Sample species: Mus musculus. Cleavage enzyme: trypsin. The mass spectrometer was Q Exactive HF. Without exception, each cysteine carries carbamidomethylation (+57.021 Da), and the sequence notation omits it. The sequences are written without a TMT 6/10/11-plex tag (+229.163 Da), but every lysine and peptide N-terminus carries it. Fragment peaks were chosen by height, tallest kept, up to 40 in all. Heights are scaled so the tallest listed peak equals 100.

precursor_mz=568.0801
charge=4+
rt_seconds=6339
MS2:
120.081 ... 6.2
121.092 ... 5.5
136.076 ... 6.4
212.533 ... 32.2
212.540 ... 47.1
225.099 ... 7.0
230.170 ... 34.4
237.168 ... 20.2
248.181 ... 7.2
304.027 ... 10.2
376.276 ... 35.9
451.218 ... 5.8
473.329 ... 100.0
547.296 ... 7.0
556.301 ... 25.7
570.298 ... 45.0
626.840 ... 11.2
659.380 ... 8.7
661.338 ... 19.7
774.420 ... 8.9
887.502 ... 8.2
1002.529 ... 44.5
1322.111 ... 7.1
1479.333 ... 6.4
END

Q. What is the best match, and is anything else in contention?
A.
  DSTQLLDHLFANVIPK: 99%

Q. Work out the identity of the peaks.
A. [(120.081, "imm F"), (230.170, "cleaved tag"), (237.168, "y2^2+"), (376.276, "y1"), (473.329, "y2"), (570.298, "b8^2+"), (626.840, "b9^2+"), (661.338, "b4"), (774.420, "b5"), (887.502, "b6"), (1002.529, "b7")]

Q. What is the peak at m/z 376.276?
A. The signal at m/z 376.276 is annotated y1: the last residue (K), charge 1+.

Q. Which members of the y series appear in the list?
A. y1 and y2.

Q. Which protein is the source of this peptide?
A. Dimethylglycine dehydrogenase, mitochondrial (Dmgdh, Q9DBT9), residues 539 to 554.